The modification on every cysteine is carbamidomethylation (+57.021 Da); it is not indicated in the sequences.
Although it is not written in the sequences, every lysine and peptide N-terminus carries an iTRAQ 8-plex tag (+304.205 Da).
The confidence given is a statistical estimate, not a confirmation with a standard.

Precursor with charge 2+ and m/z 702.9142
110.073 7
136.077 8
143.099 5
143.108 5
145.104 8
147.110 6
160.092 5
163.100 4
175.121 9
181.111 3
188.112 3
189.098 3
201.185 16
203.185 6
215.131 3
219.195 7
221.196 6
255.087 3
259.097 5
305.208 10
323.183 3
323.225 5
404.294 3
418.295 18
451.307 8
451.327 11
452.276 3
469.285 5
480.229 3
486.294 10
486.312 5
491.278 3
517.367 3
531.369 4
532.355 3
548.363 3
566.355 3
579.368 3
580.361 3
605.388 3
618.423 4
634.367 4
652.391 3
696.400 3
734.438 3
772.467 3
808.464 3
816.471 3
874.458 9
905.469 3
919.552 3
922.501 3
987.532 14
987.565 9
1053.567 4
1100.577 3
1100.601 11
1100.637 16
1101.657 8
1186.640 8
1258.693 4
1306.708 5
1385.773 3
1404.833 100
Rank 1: LLSATEPTLR 90%
Molecular formula: C55[13C]7H109N16[15N]O19; Monoisotopic mass: 1403.8291 Da; Intensity explained: 15%; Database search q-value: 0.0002; Residues the ladder does not order: A4-E6, P7-L9
Identified fragments:
175.121,y1
486.312,y4
874.458,y8
987.532,y9
418.295,b1
618.423,b3
919.552,b6
469.285,y4-NH3

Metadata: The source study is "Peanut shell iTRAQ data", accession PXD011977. Species: Arachis hypogaea. Proteomic identification and quantitation of peanut shells under different treatment conditions. Samples were iTRAQ-labelled, pooled into two multiplexed sets, and each set was separated into high-pH reversed-phase fractions analysed by LC-MS/MS. Sample details: run type: fraction series; material: shell; extract: high-pH reversed-phase peptide fraction; itraq channels: mixed treatment conditions. Peptides were generated by digestion with trypsin. Measured on TripleTOF 5600.